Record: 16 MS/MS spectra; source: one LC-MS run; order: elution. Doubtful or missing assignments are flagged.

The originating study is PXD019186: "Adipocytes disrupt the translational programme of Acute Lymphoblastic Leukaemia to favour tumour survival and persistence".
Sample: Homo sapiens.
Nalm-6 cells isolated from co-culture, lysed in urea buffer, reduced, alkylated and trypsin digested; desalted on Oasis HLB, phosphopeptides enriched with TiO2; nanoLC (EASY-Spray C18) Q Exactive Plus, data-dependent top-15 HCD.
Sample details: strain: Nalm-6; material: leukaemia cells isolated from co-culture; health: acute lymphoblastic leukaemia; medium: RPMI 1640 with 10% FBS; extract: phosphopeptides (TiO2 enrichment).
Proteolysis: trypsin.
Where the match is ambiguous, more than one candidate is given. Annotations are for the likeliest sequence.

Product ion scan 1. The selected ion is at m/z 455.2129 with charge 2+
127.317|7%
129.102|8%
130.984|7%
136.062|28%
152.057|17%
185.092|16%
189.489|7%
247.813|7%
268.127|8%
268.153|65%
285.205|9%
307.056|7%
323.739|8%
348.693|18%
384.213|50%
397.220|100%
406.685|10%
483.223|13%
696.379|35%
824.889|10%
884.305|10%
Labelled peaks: 285.205 = b2+, 185.092 = y2-H3PO4+, 696.379 = b7-H3PO4+, 348.693 = b7-H3PO4++
Ranking:
  KRPGSTS(ph)P [moderate, 70%]
  KRPGS(ph)TSP [very weak, 10%]
  KRPGST(ph)SP [very weak, 5%]
These differ only in where the modification sits.
Taxon: Homo sapiens

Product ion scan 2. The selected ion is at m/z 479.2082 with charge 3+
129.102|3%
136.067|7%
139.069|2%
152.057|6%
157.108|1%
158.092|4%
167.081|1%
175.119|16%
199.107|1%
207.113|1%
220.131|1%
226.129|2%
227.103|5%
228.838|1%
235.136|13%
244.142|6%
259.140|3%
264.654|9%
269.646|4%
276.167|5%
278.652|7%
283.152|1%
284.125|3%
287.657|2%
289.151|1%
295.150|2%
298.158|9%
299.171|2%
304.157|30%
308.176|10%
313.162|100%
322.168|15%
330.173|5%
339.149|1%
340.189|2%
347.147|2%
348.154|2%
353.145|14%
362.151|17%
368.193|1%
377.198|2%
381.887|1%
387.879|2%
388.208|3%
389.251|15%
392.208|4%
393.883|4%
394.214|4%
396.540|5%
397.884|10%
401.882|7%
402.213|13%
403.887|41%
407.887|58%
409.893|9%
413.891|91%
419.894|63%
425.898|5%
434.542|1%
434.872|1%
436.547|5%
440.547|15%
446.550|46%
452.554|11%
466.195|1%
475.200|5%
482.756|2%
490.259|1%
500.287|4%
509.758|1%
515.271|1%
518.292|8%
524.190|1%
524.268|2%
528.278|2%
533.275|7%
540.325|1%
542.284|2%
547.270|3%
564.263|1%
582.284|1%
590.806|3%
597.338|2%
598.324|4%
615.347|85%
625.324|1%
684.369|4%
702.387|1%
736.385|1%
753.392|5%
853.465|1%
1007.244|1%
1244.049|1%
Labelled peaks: 175.119 = y1+, 276.167 = y2+, 389.251 = y3+, 518.292 = y4+, 615.347 = y5+, 308.176 = y5++, 244.142 = b2+, 284.125 = b4++, 524.190 = b8++, 157.108 = y1-H2O+, 158.092 = y1-NH3+, 259.140 = y2-NH3+, 500.287 = y4-H2O+, 597.338 = y5-H2O+, 598.324 = y5-NH3+, 299.171 = y5-H2O++, 684.369 = y6-H3PO4+, 226.129 = b2-H2O+, 313.162 = b3-H3PO4+, 235.136 = b4-H3PO4++, 278.652 = b5-H3PO4++, 362.151 = b6-H3PO4++, 475.200 = b8-H3PO4++, 446.550 = precursor-H3PO4+++, 199.107 = internal PE-CO, 227.103 = internal PE, 340.189 = internal PEL
Ranking:
  RSS(ph)RSS(ph)PELTR [moderate, 70%]
  RS(ph)SRSS(ph)PELTR [very weak, 15%]
  RSS(ph)RS(ph)SPELTR [very weak, 10%]
These differ only in where the modification sits.
Taxon: Homo sapiens

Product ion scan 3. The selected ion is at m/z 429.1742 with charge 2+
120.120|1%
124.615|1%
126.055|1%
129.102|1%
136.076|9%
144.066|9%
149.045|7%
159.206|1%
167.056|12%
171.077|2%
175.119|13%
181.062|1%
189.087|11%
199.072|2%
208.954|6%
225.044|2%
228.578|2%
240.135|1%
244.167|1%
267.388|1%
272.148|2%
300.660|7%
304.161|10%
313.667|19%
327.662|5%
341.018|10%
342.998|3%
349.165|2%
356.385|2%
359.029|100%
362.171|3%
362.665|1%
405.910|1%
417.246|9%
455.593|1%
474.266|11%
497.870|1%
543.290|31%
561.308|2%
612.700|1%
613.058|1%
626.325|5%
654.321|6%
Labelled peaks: 175.119 = y1+, 304.161 = y2+, 417.246 = y3+, 474.266 = y4+, 543.290 = y5-H3PO4+, 272.148 = y5-H3PO4++, 199.072 = b2-H2O+, 189.087 = a2+
Ranking:
  DTS(ph)GLER [moderate, 80%]
  DT(ph)SGLER [very weak, 20%]
These differ only in where the modification sits.
Taxon: Homo sapiens

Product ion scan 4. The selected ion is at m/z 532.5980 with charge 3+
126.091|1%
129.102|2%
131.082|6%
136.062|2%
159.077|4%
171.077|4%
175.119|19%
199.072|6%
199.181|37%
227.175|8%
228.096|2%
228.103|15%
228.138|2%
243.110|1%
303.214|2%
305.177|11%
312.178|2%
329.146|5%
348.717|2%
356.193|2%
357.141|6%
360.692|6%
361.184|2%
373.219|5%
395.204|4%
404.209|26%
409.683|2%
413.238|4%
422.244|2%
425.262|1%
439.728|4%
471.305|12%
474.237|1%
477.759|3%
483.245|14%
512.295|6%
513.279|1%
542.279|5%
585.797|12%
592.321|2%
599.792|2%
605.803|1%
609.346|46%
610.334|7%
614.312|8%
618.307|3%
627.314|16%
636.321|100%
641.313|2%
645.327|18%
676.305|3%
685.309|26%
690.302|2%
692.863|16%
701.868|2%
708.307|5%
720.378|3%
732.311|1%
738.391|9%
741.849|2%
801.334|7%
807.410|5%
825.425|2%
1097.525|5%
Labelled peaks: 175.119 = y1+, 303.214 = y2+, 471.305 = y4+, 685.309 = y11++, 741.849 = y12++, 227.175 = b2+, 348.717 = y6-H3PO4++, 413.238 = y7-H3PO4++, 477.759 = y8-H3PO4++, 542.279 = y9-H3PO4++, 585.797 = y10-H3PO4++, 636.321 = y11-H3PO4++, 676.305 = y11-H2O++, 692.863 = y12-H3PO4++, 199.181 = a2+
Ranking:
  LITSEEERS(ph)PAKR [very strong, 99%]
Molecular formula: C63H111N20O26P
Calculated monoisotopic mass: 1594.7716 Da
Taxon: Homo sapiens
Order not fixed by the main ion series: T3-S9, P10-A11

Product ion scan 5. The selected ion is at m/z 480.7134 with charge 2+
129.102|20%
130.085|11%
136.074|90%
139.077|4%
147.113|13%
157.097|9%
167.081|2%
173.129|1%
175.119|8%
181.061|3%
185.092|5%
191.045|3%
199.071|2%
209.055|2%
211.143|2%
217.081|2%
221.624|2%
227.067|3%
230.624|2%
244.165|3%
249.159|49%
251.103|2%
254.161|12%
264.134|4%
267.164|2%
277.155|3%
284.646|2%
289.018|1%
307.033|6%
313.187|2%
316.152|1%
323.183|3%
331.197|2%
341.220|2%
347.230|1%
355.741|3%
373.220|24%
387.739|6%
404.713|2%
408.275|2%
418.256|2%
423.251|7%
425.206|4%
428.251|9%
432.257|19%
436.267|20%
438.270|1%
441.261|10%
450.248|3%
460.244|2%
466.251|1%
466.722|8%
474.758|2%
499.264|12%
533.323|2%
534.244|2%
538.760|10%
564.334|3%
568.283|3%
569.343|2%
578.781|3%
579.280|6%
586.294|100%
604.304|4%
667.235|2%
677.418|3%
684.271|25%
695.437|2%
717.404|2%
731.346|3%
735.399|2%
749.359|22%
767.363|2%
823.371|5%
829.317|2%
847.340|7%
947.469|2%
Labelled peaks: 175.119 = y1+, 373.220 = y3+, 684.271 = y6+, 847.340 = y7+, 277.155 = b2+, 221.624 = y4-H3PO4++, 499.264 = y5-H3PO4+, 586.294 = y6-H3PO4+, 749.359 = y7-H3PO4+, 829.317 = y7-H2O+, 249.159 = a2+, 251.103 = internal YS, 136.074 = Y immonium
Ranking:
  LYSGS(ph)PTR [strong, 95%]
Molecular formula: C38H62N11O16P
Calculated monoisotopic mass: 959.4114 Da
Taxon: Homo sapiens
Order not fixed by the main ion series: S3-S5, P6-T7

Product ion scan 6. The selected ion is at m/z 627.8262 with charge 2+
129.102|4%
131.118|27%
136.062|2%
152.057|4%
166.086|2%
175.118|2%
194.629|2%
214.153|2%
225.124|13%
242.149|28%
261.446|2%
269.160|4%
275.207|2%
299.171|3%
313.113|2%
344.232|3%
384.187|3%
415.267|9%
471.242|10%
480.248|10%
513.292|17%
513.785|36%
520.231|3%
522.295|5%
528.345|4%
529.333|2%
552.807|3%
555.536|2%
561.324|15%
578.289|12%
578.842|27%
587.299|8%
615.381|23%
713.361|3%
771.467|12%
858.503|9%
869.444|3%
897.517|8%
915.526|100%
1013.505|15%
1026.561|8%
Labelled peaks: 275.207 = y2+, 713.361 = y6+, 869.444 = y8+, 1013.505 = y10+, 242.149 = b2+, 299.171 = b3+, 129.102 = y1-H2O+, 344.232 = y3-H3PO4+, 415.267 = y4-H3PO4+, 528.345 = y5-H3PO4+, 615.381 = y6-H3PO4+, 771.467 = y8-H3PO4+, 858.503 = y9-H3PO4+, 915.526 = y10-H3PO4+, 522.295 = y11-H3PO4++, 225.124 = b2-NH3+, 214.153 = a2+, 578.842 = precursor-H3PO4++
Ranking:
  LQGSGVSLAS(ph)KK [strong, 95%]
Molecular formula: C50H92N15O20P
Calculated monoisotopic mass: 1253.6381 Da
Taxon: Homo sapiens
Order not fixed by the main ion series: L1-Q2, G5-V6, S7-S10

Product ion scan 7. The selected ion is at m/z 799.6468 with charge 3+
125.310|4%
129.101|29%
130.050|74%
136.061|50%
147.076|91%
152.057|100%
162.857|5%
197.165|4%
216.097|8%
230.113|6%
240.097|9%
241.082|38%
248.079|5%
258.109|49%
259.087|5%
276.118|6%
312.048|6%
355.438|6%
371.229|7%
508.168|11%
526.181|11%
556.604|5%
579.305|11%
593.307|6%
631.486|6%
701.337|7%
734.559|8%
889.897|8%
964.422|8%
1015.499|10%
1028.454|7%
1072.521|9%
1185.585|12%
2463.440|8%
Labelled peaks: 147.076 = y1+, 276.118 = y2+, 371.229 = b3+, 1015.499 = b8+, 1072.521 = b9+, 1185.585 = b10+, 593.307 = b10++, 130.050 = y1-NH3+, 258.109 = y2-H2O+
Ranking:
  KLEKEEEEGIS(ph)QESS(ph)EEEQ [very weak, 30%]
  KLEKEEEEGIS(ph)QES(ph)SEEEQ [very weak, 30%]
  KLEKEEEEGISQES(ph)S(ph)EEEQ [very weak, 25%]
These differ only in where the modification sits.
Taxon: Homo sapiens

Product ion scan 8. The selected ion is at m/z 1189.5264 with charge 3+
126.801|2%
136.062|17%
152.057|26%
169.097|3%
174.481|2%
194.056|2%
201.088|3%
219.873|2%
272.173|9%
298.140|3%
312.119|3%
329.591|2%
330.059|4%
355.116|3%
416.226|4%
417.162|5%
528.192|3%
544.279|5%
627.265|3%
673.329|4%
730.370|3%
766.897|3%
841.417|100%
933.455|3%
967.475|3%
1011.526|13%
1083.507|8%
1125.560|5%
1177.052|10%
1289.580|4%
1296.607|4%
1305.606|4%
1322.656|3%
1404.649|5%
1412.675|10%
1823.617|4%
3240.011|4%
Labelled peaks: 272.173 = y2+, 416.226 = y4+, 544.279 = y5+, 673.329 = y6+, 841.417 = y8+, 1011.526 = y10+, 1125.560 = y11+, 1322.656 = y13-H3PO4+, 1177.052 = y22-H3PO4++, 1412.675 = y26-H3PO4++, 169.097 = b2-H2O+, 298.140 = b3-H2O+, 627.265 = b6-H2O+, 201.088 = internal EA, 417.162 = internal SEEA
Ranking:
  VSEEAESQQQWDTSKGEQVS(ph)QNGLPAEQGSPR [moderate, 65%]
  VSEEAESQQQWDTS(ph)KGEQVSQNGLPAEQGSPR [very weak, 10%]
  VS(ph)EEAESQQQWDTSKGEQVSQNGLPAEQGSPR [very weak, 5%]
  VSEEAESQQQWDT(ph)SKGEQVSQNGLPAEQGSPR [very weak, 5%]
These differ only in where the modification sits.
Taxon: Homo sapiens

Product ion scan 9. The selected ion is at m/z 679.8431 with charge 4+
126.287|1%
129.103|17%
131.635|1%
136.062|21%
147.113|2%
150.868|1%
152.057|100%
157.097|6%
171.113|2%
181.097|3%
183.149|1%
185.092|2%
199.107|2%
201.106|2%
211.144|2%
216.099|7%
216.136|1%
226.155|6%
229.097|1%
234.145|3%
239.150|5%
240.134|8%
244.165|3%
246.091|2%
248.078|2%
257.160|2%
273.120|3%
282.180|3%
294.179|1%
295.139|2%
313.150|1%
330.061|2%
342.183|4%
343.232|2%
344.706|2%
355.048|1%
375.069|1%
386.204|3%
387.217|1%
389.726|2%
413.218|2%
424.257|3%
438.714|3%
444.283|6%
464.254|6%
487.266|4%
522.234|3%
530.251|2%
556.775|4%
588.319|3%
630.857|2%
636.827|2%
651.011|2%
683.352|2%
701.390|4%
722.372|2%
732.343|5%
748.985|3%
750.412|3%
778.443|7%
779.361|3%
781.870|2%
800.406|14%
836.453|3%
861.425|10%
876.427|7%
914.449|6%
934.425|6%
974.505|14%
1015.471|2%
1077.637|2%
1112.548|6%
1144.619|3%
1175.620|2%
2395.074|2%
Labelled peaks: 147.113 = y1+, 234.145 = y2+, 444.283 = y4+, 779.361 = y7+, 876.427 = y8+, 438.714 = y8++, 229.097 = b2+, 342.183 = b3+, 413.218 = b4+, 129.103 = y1-H2O+, 216.136 = y2-H2O+, 257.160 = y5-H3PO4++, 778.443 = y8-H3PO4+, 389.726 = y8-H3PO4++, 201.106 = a2+
Ranking:
  MPLAQKPALAPKPTSQT(ph)PPAS(ph)PLSK [weak, 40%]
  MPLAQKPALAPKPTS(ph)QTPPAS(ph)PLSK [very weak, 35%]
  MPLAQKPALAPKPT(ph)SQTPPAS(ph)PLSK [very weak, 15%]
These differ only in where the modification sits.
Taxon: Homo sapiens

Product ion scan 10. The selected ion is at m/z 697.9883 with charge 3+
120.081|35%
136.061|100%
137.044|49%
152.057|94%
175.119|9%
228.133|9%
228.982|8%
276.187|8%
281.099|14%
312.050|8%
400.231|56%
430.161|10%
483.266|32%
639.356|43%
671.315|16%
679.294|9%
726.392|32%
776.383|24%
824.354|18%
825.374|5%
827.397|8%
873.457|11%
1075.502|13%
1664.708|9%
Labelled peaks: 175.119 = y1+, 400.231 = y3+, 824.354 = y7+, 825.374 = y14++, 228.133 = b3+, 483.266 = y4-H3PO4+, 639.356 = y6-H3PO4+, 726.392 = y7-H3PO4+, 873.457 = y8-H3PO4+, 1075.502 = y10-H3PO4+, 671.315 = y12-H3PO4++, 776.383 = y14-H3PO4++, 120.081 = F immonium
Ranking:
  GGLNTPLHESDFSGVT(ph)PQR [very strong, 99%]
Molecular formula: C86H135N26O33P
Calculated monoisotopic mass: 2090.9422 Da
Taxon: Homo sapiens
Order not fixed by the main ion series: G1-L3, N4-T5, P6-F12, S13-T16, P17-Q18

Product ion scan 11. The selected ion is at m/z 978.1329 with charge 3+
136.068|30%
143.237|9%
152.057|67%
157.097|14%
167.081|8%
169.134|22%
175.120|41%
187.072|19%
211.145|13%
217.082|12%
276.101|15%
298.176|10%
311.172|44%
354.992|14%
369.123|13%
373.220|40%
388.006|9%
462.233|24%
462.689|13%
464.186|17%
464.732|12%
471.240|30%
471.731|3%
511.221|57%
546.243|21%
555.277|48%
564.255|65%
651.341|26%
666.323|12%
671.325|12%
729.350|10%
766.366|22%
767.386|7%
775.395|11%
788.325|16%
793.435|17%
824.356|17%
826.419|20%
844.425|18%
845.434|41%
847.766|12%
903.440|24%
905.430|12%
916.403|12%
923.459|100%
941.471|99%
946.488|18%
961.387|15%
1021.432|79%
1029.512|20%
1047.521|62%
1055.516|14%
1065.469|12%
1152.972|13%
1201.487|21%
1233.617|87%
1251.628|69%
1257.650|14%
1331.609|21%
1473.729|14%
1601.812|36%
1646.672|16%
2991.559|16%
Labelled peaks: 175.120 = y1+, 373.220 = y3+, 462.689 = y8++, 1021.432 = y9+, 511.221 = y9++, 1331.609 = y12+, 564.255 = b6+, 845.434 = b9+, 946.488 = b10+, 1047.521 = b11+, 1257.650 = b13+, 1601.812 = b16+, 729.350 = y7-H3PO4+, 826.419 = y8-H3PO4+, 923.459 = y9-H3PO4+, 462.233 = y9-H3PO4++, 1233.617 = y12-H3PO4+, 546.243 = b6-H2O+, 464.732 = b10-H2O++, 1029.512 = b11-H2O+, 211.145 = internal PL, 217.082 = internal SE, 298.176 = internal PLS, 311.172 = internal PVN, 555.277 = internal PLSQE
Ranking:
  HGGSPQPLATTPLSQEPVNPPSEAS(ph)PTR [moderate, 70%]
  HGGSPQPLATTPLSQEPVNPPS(ph)EASPTR [very weak, 15%]
These differ only in where the modification sits.
Taxon: Homo sapiens

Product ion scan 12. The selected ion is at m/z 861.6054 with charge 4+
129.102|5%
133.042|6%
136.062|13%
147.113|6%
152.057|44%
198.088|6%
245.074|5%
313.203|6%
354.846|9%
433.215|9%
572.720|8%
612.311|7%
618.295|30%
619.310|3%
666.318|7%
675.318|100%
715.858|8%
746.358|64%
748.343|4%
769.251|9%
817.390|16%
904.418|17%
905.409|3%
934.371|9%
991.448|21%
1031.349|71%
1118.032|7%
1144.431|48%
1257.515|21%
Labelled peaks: 433.215 = y4+, 618.295 = y6+, 675.318 = y7+, 746.358 = y8+, 817.390 = y9+, 904.418 = y10+, 991.448 = y11+, 769.251 = b7+, 1031.349 = b9+, 1144.431 = b10+, 572.720 = b10++, 1257.515 = b11+, 133.042 = C(cam) immonium
Ranking:
  RGS(ph)DASDFDLLETQSAC(cam)SDTSESSAAGGQGNSR [weak, 55%]
  RGSDAS(ph)DFDLLETQSAC(cam)SDTSESSAAGGQGNSR [very weak, 35%]
These differ only in where the modification sits.
Taxon: Homo sapiens

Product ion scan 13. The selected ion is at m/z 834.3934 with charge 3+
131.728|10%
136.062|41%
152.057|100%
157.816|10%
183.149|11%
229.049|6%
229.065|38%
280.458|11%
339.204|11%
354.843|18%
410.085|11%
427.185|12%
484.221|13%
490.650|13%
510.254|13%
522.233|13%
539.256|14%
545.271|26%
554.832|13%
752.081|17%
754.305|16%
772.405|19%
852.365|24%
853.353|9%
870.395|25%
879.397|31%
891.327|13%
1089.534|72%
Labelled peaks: 522.233 = y4+, 879.397 = y8+, 1089.534 = y10+, 545.271 = y10++, 484.221 = b8++, 772.405 = b7-H3PO4+, 853.353 = b7-NH3+, 427.185 = b7-NH3++, 339.204 = internal PIQ
Ranking:
  QHS(ph)PIQVPMVAGSPLGATQTC(cam)NK [weak, 60%]

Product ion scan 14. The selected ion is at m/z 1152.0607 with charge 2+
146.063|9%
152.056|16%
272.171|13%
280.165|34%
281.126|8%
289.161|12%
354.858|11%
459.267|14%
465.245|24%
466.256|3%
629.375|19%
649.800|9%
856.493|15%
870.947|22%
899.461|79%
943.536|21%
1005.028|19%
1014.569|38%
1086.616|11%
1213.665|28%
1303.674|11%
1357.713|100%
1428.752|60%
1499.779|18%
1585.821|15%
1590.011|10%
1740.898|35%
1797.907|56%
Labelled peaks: 289.161 = y3+, 459.267 = y5+, 629.375 = y7+, 856.493 = y10+, 943.536 = y11+, 1014.569 = y12+, 1213.665 = y15+, 1357.713 = y17+, 1428.752 = y18+, 1499.779 = y19+, 1740.898 = y22+, 870.947 = y22++, 1797.907 = y23+, 899.461 = y23++, 465.245 = b6-H3PO4+
Ranking:
  GAS(ph)PLGPGSAAGSGAAASGGLGLGLGGR [strong, 90%]
Molecular formula: C92H156N31O36P
Calculated monoisotopic mass: 2302.1067 Da
Taxon: Homo sapiens
Order not fixed by the main ion series: G1-L5, P7-S9, G12-S13, G14-A16, G19-L21, G22-L23, G24-L25, G26-R28

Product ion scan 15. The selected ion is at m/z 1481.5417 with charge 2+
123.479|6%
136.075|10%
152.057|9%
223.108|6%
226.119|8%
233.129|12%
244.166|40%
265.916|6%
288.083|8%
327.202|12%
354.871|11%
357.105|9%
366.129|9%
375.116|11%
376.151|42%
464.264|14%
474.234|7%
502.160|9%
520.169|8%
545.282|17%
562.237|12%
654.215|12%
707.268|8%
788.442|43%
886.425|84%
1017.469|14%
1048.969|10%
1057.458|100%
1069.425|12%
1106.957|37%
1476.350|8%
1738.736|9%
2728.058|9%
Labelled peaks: 244.166 = y2+, 562.237 = y4+, 886.425 = y7+, 1017.469 = y8+, 288.083 = b3+, 375.116 = b4+, 327.202 = y3-H3PO4+, 464.264 = y4-H3PO4+, 788.442 = y7-H3PO4+, 357.105 = b4-H2O+, 520.169 = b5-H2O+, 226.119 = internal PQ, 366.129 = internal DSY, 376.151 = internal YDP, 136.075 = Y immonium
Ranking:
  DGDSYDPYDFS(ph)DTEEEMPQVHT(ph)PK [weak, 45%]
  DGDSYDPYDFSDT(ph)EEEMPQVHT(ph)PK [very weak, 30%]
  DGDSYDPY(ph)DFSDTEEEMPQVHT(ph)PK [very weak, 10%]
These differ only in where the modification sits.
Taxon: Homo sapiens

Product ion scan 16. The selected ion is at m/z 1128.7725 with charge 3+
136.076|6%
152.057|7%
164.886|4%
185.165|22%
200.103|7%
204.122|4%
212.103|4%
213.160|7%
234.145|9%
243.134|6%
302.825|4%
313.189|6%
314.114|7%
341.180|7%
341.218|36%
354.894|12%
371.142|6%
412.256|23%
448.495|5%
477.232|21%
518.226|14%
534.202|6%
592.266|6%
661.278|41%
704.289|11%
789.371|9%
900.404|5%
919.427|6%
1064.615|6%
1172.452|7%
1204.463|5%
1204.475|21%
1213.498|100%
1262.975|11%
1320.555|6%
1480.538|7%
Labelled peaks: 234.145 = y2+, 477.232 = y4+, 592.266 = y5+, 1172.452 = y20++, 213.160 = b2+, 341.218 = b3+, 412.256 = b4+, 661.278 = y6-H3PO4+, 789.371 = y7-H3PO4+, 1262.975 = y22-NH3++, 185.165 = a2+, 200.103 = internal QA, 243.134 = internal IE, 313.189 = internal LQA, 518.226 = internal PTGFD, 136.076 = Y immonium
Ranking:
  VLQAMGY(ph)PTGFDADIEC(cam)MSSDEKS(ph)DNESK [very weak, 25%]
  VLQAMGYPTGFDADIEC(cam)MS(ph)SDEKS(ph)DNESK [very weak, 20%]
  VLQAMGYPTGFDADIEC(cam)MSS(ph)DEKS(ph)DNESK [very weak, 20%]
  VLQAMGYPT(ph)GFDADIEC(cam)MSSDEKS(ph)DNESK [very weak, 15%]
These differ only in where the modification sits.